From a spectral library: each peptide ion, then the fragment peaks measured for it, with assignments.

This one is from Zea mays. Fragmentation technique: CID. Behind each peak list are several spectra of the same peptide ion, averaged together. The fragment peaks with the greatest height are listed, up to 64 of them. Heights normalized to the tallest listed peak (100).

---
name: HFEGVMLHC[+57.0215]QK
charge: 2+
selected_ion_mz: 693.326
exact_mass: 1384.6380
mz_array: [1101.5024, 685.3250, 684.3126, 816.3770, 570.2577, 285.1300, 572.2495, 814.3821, 684.8034, 257.1341, 435.1940, 620.2597, 624.7859, 556.2389, 951.4392, 414.1710, 701.2986, 973.4636, 972.4650, 1248.5754, 1083.4954, 542.2626, 574.7632, 1111.4602, 827.3486, 675.8020, 257.1547, 1251.5732, 786.3791, 542.7401, 974.4072]
intensity_array: [100, 99, 74, 71, 66, 64, 63, 55, 51, 50, 50, 48, 48, 47, 43, 41, 33, 32, 32, 28, 28, 27, 23, 23, 23, 22, 21, 20, 19, 17, 14]
ion: ["y9+", "y5+", "prec-H2O++", "y6+", "b5+", "b2+", "y4+", "b7+", "prec-NH3++", "a2+", "y3+", "b10++", "y10++", "b9++", "b8+", "b3+", "b6+", "y8+ iso1", "y8+", "y10+", "y9-H2O+", "a5+", null, "b9+", null, null, "y2-H2O+", null, "a7+", "y9-NH3++", null]
Confidence in the match: almost certain

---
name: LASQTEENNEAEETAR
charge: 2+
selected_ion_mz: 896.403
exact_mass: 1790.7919
mz_array: [887.8813, 804.3310, 887.3824, 676.3166, 1033.4410, 501.2595, 476.2387, 879.3716, 1162.4813, 605.2791, 760.8148, 630.2987, 919.3975, 795.8193, 1291.5197, 759.3427, 1392.5718, 347.1974, 612.2890, 878.8728, 400.2116, 795.3257, 806.3581, 1116.4688, 741.3271]
intensity_array: [100, 63, 56, 44, 36, 35, 35, 34, 33, 30, 30, 29, 27, 25, 22, 22, 22, 21, 20, 19, 18, 17, 15, 12, 12]
ion: ["prec-NH3++", "y14++", "prec-H2O++", "y6+", "y9+", "b5+", "y4+", null, "y10+", "y5+", "y13++", "b6+", "y8+", "y14-NH3++", "y11+", "b7+", "y12+", "y3+", "b6-H2O+", null, "b4+", "y14-H2O++", null, "b10+", "b7-H2O+"]
Confidence in the match: almost certain

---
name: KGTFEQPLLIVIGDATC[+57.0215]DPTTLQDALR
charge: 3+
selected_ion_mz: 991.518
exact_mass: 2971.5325
mz_array: [1014.5457, 613.8520, 993.4658, 602.3228, 792.4398, 993.7044, 564.3207, 985.4986, 993.2881, 1129.5750, 507.7748, 756.9194, 791.9368, 670.3947, 474.2583, 816.4429, 842.4615, 817.8723, 564.8152, 715.4034, 901.4584, 1289.6012, 603.3154, 1227.7009, 979.9796, 733.2675, 1127.6281, 1391.6650, 924.4564, 923.4407, 1390.6439, 873.9085, 817.3577, 691.3336, 815.8780, 1226.6906, 922.4707, 359.2335, 585.2649, 696.3272, 1250.1141]
intensity_array: [100, 61, 51, 46, 41, 40, 40, 39, 36, 35, 34, 33, 30, 30, 29, 28, 26, 26, 25, 25, 25, 24, 22, 22, 21, 20, 18, 17, 16, 15, 15, 15, 14, 14, 14, 13, 13, 13, 13, 11, 10]
ion: ["b9+", "b11++", null, "y5+", "b15++ iso1", null, "b10++", "prec-H2O+++", null, "y10+", "b9++", null, "b15++", "b12++", "y4+", "y7+", "b16++", "y15++ iso1", "b10++ iso1", "y6+", "b8+", "y11+", null, null, "b18++", null, "b10+", "y12+ iso1", null, "y17++", "y12+", "y16++", "y15++", "b6+", null, "b11+", "b17++", "y3+", null, null, "b23++"]
Confidence in the match: almost certain

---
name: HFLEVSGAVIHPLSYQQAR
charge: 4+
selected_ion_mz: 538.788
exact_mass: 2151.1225
mz_array: [962.4929, 527.2527, 763.8971, 720.3837, 626.3219, 866.4969, 550.2753, 285.1281, 398.2117, 665.3183, 752.3632, 691.8736, 541.7679, 1099.5505, 552.2159, 541.2717, 565.3064, 865.4378, 502.2622, 525.2018, 380.2012, 257.1346, 478.2679, 695.3401, 799.3053, 428.2400, 848.3979, 607.3261, 606.8175, 656.8605, 547.2842, 694.3441, 770.3727, 1212.6387, 817.4099, 912.3639]
intensity_array: [100, 92, 37, 29, 28, 25, 23, 18, 18, 17, 16, 16, 14, 13, 13, 13, 13, 13, 12, 11, 11, 10, 10, 9, 8, 8, 6, 6, 6, 6, 5, 5, 5, 5, 4, 3]
ion: ["y8+", "b4+", "y14++", "y13++", "b5+", null, "y9++", "b2+", "b3+", "y5+", "y6+", "y12++", "y9-NH3++", "y9+", null, "y9-H2O++", null, "y7+", "y4+", null, "b3-H2O+", "a2+", null, "b6-H2O+", null, null, "y7-NH3+", "y10++ iso1", "y10++", null, null, null, "b7+", "y10+", null, null]
Confidence in the match: almost certain